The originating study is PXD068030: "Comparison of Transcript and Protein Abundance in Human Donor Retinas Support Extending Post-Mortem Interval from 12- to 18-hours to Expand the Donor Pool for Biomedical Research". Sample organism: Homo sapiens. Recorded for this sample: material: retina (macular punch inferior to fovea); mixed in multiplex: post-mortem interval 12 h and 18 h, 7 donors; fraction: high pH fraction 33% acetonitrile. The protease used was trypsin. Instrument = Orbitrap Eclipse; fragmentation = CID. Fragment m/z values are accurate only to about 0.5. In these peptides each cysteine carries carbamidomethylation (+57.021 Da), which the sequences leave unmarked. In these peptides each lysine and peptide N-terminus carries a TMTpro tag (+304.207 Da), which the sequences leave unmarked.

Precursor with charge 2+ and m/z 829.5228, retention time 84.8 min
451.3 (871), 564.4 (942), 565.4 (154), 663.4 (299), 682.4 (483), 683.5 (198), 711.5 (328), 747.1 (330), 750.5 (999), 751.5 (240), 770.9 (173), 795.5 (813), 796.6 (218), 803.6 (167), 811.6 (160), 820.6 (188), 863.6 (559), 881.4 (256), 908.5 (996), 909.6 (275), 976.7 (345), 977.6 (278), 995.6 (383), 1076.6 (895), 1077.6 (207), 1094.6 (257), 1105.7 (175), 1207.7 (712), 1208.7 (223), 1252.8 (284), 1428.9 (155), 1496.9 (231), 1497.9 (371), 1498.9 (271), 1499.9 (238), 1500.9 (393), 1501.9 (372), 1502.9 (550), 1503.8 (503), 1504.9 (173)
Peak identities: y1 451.3; y2 564.4; y2 13C 565.4; y3 663.4; b3 682.4; b3 13C 683.5; y4 750.5; y4 13C 751.5; b4 795.5; b4 13C 796.6; prec-H2O^2 820.6; y5 863.6; b5 908.5; b5 13C 909.6; y6 976.7; b6 995.6; b7-H2O 1076.6; b7-H2O 13C 1077.6; b7 1094.6; y7 1105.7; b8 1207.7; b8 13C 1208.7; y8 1252.8
Sequence: TFELISVIK (0.99)
Monoisotopic mass: 1657.0311 Da
Mass error: -0.1 ppm
Backbone bonds with an ion: 8 of 8
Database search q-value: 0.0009
Protein: Receptor-type tyrosine-protein phosphatase zeta (PTPRZ1, P23471)
Position in protein: 2201-2209
Observed mass: 1657.031 Da
Order not fixed by the main ion series: none